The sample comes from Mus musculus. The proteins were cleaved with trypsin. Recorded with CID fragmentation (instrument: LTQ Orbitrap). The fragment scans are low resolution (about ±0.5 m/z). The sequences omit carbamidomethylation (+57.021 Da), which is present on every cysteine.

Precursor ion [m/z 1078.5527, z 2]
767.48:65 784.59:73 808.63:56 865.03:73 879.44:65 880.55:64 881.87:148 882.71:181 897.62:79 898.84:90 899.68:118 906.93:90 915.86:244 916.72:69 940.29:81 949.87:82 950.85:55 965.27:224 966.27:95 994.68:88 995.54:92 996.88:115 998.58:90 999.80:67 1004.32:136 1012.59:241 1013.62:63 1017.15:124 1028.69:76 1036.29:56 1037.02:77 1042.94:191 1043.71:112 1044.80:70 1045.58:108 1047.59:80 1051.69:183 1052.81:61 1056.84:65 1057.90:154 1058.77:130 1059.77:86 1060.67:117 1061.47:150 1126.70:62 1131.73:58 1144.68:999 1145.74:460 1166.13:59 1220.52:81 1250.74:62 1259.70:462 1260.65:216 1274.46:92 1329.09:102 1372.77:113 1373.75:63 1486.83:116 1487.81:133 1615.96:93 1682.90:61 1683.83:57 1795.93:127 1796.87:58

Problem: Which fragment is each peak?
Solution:
767.48	b6-NH3
808.63	y14 2+
865.03	y15 2+
879.44	b7-H2O
897.62	b7
995.54	b8-NH3
1012.59	b8
1013.62	b8 M+1
1047.59	y9
1126.70	y10-H2O
1144.68	y10
1145.74	y10 M+1
1259.70	y11
1260.65	y11 M+1
1372.77	y12
1373.75	y12 M+1
1486.83	y13
1487.81	y13 M+1
1615.96	y14
1682.90	b14
1683.83	b14 M+1
1795.93	b15
1796.87	b15 M+1

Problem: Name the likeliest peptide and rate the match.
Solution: YYTIENLDPSSHYVITLK
Confidence: confident, 99%

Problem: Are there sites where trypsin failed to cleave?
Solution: No.